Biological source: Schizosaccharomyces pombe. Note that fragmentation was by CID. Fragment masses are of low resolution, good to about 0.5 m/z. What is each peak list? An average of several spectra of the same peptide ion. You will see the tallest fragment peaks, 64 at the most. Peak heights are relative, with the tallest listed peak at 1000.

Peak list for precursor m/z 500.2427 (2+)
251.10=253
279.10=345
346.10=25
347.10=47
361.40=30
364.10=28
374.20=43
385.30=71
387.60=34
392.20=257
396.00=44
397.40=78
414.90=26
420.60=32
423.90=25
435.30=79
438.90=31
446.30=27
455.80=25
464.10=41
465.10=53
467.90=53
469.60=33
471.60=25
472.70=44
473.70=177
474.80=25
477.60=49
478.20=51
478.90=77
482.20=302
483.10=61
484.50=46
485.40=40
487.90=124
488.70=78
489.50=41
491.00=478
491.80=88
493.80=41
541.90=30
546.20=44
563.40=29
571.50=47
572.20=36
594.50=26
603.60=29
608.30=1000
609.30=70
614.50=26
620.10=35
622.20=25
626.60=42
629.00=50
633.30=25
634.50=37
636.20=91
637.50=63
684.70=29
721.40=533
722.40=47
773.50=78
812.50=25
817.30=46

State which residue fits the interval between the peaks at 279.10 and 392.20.
It works out to 113.10, which fits leucine or isoleucine (L/I) (residue mass 113.08).

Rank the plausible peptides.
DYLPNYSK
P(correct): 85%
Next best: another sequence or form 15%

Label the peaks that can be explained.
[(251.10, "a2"), (279.10, "b2"), (364.10, "a3"), (374.20, "b3-18"), (392.20, "b3"), (491.00, "parent-18(2+)"), (608.30, "y5"), (609.30, "y5 iso1"), (721.40, "y6"), (722.40, "y6 iso1")]

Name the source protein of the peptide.
Translocation protein sec63 (sec63, Q9HGN7), residues 373 to 380.

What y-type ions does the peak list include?
y5 and y6.

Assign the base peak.
The signal at m/z 608.30 corresponds to y5, namely the last 5 residues (PNYSK), charge 1+.